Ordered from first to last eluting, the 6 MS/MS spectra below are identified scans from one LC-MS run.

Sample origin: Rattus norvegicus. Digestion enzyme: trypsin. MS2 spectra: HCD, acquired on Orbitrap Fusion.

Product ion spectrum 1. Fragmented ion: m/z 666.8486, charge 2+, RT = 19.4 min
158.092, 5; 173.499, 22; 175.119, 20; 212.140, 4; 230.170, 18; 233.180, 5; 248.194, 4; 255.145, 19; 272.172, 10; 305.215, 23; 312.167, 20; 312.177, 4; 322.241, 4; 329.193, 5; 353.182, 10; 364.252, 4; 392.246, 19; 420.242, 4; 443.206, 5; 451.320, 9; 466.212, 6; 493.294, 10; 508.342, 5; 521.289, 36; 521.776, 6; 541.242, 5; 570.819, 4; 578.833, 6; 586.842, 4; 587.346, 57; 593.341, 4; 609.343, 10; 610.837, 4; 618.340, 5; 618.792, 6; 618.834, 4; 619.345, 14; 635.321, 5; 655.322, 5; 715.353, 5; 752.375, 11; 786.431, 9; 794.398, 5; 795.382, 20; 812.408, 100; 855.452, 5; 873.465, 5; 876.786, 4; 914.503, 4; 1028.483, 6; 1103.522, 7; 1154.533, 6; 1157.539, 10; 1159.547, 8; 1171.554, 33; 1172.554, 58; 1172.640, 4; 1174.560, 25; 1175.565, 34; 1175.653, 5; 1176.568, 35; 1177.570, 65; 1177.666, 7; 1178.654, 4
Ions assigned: y1 (175.119) | y2 (272.172) | y3 (329.193) | y7 (715.353) | y8 (812.408) | b1 (392.246) | b2 (521.289) | b3 (618.340) | b5 (786.431) | b6 (873.465) | y1-17 (158.092) | y2-17 (255.145) | y3-17 (312.167) | y4-17 (443.206) | y8-18 (794.398) | y8-17 (795.382) | b6-18 (855.452) | a1 (364.252) | a2 (493.294) | int(PPAS) (353.182) | int(PPASMG) (541.242) | intact tag (305.215)
Candidate: [TMTpro]-SEPPASMGPR (confident, 99%)

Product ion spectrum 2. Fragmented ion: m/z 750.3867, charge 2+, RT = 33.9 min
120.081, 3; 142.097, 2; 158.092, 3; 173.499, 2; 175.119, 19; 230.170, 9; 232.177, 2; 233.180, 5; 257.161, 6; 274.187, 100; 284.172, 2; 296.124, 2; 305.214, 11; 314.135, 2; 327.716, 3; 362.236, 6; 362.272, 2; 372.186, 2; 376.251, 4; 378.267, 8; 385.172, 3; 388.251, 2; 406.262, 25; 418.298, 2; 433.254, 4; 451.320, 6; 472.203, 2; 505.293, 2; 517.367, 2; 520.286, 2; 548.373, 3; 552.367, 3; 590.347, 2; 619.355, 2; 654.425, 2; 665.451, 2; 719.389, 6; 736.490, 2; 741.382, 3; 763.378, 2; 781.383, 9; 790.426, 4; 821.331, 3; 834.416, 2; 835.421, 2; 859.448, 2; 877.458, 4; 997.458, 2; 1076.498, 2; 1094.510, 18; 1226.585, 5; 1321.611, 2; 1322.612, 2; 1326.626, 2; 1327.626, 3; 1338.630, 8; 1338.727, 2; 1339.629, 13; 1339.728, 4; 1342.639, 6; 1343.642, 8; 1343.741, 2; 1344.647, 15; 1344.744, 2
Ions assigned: y1 (175.119) | y2 (274.187) | y7 (781.383) | y9 (997.458) | y10 (1094.510) | b1 (406.262) | b3 (590.347) | b4 (719.389) | b5 (790.426) | b6 (877.458) | b9 (1226.585) | y1-17 (158.092) | y2-17 (257.161) | y3-17 (372.186) | y7-18 (763.378) | y10-18 (1076.498) | b6-18 (859.448) | a1 (378.267) | parent-18^2 (741.382) | int(PSE-18) (296.124) | int(PSE) (314.135) | int(PSEA) (385.172) | int(PSEAS) (472.203) | immonium F (120.081) | intact tag (305.214)
Candidate: [TMTpro]-TPSEASFSDVR (confident, 99%)

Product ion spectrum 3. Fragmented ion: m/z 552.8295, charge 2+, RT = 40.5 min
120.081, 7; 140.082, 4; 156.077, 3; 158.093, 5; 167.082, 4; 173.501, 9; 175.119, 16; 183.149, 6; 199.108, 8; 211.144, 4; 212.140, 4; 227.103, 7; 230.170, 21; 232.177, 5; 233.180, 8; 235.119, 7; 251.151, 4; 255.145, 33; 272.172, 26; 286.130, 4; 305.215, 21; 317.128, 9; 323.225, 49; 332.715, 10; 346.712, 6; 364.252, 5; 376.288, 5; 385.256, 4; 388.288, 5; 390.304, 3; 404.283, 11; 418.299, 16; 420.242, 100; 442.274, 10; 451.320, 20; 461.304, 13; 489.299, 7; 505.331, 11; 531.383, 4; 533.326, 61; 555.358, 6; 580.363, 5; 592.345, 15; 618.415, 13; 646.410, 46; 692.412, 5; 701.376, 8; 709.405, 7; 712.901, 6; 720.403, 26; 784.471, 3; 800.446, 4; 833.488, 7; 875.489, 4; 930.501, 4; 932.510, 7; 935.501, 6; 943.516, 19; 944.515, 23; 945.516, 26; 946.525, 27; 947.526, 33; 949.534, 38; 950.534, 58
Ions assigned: y1 (175.119) | y2 (272.172) | y3 (385.256) | y6 (701.376) | b1 (404.283) | b2 (461.304) | b3 (592.345) | b4 (720.403) | b5 (833.488) | y1-17 (158.093) | y2-17 (255.145) | a1 (376.288) | a4 (692.412) | intact tag (305.215)
Candidate: [TMTpro]-VGMQIPR (confident, 99%)

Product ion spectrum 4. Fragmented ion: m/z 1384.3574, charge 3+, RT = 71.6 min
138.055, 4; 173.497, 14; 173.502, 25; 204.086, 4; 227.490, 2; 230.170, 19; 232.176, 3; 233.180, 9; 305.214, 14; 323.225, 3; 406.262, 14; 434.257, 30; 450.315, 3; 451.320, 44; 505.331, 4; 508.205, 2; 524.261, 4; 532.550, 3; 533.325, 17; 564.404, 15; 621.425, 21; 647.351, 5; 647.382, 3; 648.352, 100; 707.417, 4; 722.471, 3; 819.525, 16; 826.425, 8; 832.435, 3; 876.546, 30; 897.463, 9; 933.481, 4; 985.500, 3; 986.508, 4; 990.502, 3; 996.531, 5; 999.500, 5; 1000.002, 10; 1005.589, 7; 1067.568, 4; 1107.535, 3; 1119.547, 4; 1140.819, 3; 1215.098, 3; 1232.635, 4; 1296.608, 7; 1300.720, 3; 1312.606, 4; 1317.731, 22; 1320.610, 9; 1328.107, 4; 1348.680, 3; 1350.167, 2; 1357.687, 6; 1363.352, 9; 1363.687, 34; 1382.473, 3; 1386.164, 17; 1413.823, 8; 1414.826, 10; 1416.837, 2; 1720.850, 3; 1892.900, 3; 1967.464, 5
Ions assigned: y1 (451.320) | y2 (564.404) | y3 (621.425) | y4 (722.471) | y5 (819.525) | y6 (876.546) | y7 (1005.589) | y10 (1317.731) | b1 (434.257) | b2 (533.325) | b3 (648.352) | b5 (832.435) | b6 (933.481) | b7 (990.502) | b8 (1119.547) | b9 (1232.635) | a1 (406.262) | a2 (505.331) | intact tag (305.214)
Candidate: [TMTpro]-EVDPSTGELQSLQM[Oxidation]PESEGPSSLDPSQEGPTGLK[TMTpro] (fairly confident, 90%)

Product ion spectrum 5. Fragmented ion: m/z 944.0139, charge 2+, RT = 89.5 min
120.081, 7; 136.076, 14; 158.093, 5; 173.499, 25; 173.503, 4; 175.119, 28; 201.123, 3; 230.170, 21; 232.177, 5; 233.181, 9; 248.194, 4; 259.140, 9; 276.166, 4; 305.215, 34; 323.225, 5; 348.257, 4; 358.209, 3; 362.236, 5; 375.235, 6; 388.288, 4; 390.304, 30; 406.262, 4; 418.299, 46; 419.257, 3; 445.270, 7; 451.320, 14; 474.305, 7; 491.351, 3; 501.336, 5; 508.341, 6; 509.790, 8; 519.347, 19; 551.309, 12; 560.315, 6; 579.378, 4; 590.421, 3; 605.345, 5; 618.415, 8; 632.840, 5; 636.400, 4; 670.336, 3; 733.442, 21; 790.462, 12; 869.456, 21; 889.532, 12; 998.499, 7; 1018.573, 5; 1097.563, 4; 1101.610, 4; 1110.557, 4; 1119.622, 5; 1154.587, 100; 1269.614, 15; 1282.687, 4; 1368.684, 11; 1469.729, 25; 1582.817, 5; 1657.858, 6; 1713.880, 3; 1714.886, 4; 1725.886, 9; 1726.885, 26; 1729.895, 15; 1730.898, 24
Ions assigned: y1 (175.119) | y2 (276.166) | y3 (375.235) | y4 (474.305) | y5 (605.345) | y7 (869.456) | y8 (998.499) | y9 (1097.563) | y10 (1154.587) | y11 (1269.614) | y12 (1368.684) | y13 (1469.729) | b1 (418.299) | b2 (519.347) | b3 (618.415) | b4 (733.442) | b5 (790.462) | b6 (889.532) | b7 (1018.573) | b8 (1119.622) | b9 (1282.687) | y1-17 (158.093) | y2-17 (259.140) | y3-17 (358.209) | b2-18 (501.336) | b8-18 (1101.610) | a1 (390.304) | a2 (491.351) | a3 (590.421) | int(TV) (201.123) | immonium Y (136.076) | intact tag (305.215)
Candidate: [TMTpro]-LTVDGVETYMVVTR (confident, 99%)

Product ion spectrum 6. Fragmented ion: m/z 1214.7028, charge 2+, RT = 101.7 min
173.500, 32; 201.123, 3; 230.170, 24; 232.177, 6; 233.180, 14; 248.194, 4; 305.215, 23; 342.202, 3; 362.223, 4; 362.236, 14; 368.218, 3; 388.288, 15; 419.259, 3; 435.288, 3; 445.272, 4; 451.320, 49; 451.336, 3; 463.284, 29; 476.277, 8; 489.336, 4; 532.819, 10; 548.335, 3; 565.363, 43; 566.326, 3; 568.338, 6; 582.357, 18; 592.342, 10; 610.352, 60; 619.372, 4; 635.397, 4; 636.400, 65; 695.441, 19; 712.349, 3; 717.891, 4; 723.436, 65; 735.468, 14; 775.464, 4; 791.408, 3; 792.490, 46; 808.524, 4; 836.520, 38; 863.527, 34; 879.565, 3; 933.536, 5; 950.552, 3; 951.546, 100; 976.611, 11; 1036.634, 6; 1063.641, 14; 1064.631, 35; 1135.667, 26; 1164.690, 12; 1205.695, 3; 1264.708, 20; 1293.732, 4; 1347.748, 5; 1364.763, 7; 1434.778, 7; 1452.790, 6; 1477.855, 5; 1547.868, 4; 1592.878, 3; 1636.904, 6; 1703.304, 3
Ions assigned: y1 (451.320) | y2 (565.363) | y3 (636.400) | y4 (735.468) | y5 (792.490) | y6 (863.527) | y7 (976.611) | y8 (1063.641) | y9 (1164.690) | y10 (1293.732) | y11 (1364.763) | y12 (1477.855) | y13 (1592.878) | b1 (362.236) | b2 (463.284) | b3 (610.352) | b4 (723.436) | b5 (836.520) | b6 (951.546) | b7 (1064.631) | b8 (1135.667) | b9 (1264.708) | b11 (1452.790) | b13 (1636.904) | y2-17 (548.335) | y3-17 (619.372) | y5-17 (775.464) | b2-18 (445.272) | b3-18 (592.342) | b6-18 (933.536) | b10-18 (1347.748) | b11-18 (1434.778) | b12-18 (1547.868) | a2 (435.288) | a3 (582.357) | a4 (695.441) | a5 (808.524) | a7 (1036.634) | parent-18^2 (1205.695) | int(SL) (201.123) | int(LLD) (342.202) | intact tag (305.215)
Candidate: [TMTpro]-GTFLLDLAETSLAGVANK[TMTpro] (confident, 99%)